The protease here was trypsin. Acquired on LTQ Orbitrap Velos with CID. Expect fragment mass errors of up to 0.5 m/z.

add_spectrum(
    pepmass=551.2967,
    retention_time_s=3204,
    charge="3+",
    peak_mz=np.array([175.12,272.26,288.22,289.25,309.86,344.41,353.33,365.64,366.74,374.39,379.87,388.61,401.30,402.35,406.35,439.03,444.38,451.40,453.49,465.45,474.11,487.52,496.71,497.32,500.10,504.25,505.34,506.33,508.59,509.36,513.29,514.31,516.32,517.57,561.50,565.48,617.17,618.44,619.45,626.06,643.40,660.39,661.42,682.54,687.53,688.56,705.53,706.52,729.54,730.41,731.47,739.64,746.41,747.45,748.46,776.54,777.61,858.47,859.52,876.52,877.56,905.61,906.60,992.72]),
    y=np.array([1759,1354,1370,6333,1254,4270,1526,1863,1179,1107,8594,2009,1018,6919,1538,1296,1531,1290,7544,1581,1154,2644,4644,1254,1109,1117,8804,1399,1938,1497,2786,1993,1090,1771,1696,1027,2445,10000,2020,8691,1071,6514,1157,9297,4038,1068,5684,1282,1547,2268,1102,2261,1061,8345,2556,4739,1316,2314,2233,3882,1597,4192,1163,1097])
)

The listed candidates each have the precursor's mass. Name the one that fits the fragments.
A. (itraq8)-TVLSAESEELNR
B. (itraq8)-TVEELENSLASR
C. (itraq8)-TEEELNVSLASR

Selected: A, (itraq8)-TVLSAESEELNR. b and y ions with a match: 17 for A, 7 for B and 5 for C.

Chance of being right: 0.99
Explained peaks: {"b3": 618.44, "b10²⁺": 682.54, "b2": 505.34, "b9²⁺": 626.06, "y6": 747.45, "b6²⁺": 453.49, "y3": 402.35, "y5": 660.39, "y2": 289.25, "b4": 705.53, "b5": 776.54, "b7²⁺": 496.71, "b6": 905.61, "b4-H2O": 687.53, "y7": 876.52, "y6 M+1": 748.46, "b11-H2O²⁺ or y6-NH3": 730.41, "b11²⁺": 739.64, "b3 M+1": 619.45, "y1": 175.12, "b8²⁺": 561.50, "y7 M+1": 877.56, "b1": 406.35, "b6-H2O²⁺": 444.38, "b2 M+1": 506.33, "y2-NH3": 272.26, "b5 M+1": 777.61, "y7²⁺": 439.03, "b4 M+1": 706.52, "b6 M+1": 906.60, "y5 M+1": 661.42, "y6²⁺": 374.39, "b7": 992.72, "y5-NH3": 643.40, "b4-H2O M+1": 688.56}